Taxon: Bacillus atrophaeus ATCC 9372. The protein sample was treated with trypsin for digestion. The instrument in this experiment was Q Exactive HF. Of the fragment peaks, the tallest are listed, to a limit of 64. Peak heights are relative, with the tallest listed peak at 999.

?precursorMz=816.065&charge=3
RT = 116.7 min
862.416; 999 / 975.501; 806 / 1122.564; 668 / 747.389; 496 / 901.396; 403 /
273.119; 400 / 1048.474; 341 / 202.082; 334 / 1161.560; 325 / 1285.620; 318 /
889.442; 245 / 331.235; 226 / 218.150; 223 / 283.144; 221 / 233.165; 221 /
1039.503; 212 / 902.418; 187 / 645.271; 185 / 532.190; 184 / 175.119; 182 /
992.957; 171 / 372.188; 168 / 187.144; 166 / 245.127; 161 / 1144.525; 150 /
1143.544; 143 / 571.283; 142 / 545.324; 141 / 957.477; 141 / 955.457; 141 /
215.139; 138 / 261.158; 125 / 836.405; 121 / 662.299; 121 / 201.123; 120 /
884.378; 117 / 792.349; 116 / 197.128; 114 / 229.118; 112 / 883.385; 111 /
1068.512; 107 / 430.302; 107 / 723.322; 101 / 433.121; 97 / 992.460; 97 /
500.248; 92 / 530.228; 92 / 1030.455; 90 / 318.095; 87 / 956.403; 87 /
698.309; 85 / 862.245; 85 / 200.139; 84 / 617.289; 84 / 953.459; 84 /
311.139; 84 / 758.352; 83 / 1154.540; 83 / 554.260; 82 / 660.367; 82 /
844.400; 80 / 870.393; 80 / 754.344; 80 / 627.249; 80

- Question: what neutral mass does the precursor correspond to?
  From (m/z − 1.00728) × 3 we get 2445.173 Da.

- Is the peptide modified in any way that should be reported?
  No, nothing to report.

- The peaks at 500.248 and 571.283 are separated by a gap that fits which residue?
  The two peaks differ by 71.035; this matches alanine (A), residue mass 71.037.

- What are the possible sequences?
  NSAVQAGSGEFLYFLDSDDVIAK
How sure: 0.99

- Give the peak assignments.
  y2-H2O at 200.139, y2-NH3 at 201.123, b2 at 202.082, y2 at 218.150, int LD at 229.118, int FL-CO at 233.165, a3 at 245.127, int FL at 261.158, b3 at 273.119, int YF-CO at 283.144, int YF at 311.139, int DSD at 318.095, y3 at 331.235, b4 at 372.188, y4 at 430.302, int DSDD at 433.121, b5 at 500.248, y5 at 545.324, b6-NH3 at 554.260, b6 at 571.283, y6 at 660.367, b8-NH3 at 698.309, y7 at 747.389, b9-H2O at 754.344, y8-H2O at 844.400, y8 at 862.416, b10-H2O at 883.385, b10-NH3 at 884.378, b10 at 901.396, y9-H2O at 957.477, y9 at 975.501, b11-H2O at 1030.455, b11 at 1048.474, y10 at 1122.564, b12-H2O at 1143.544, b12-NH3 at 1144.525, b12 at 1161.560, y11 at 1285.620

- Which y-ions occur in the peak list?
  y2, y3, y4, y5, y6, y7, y8, y9, y10 and y11.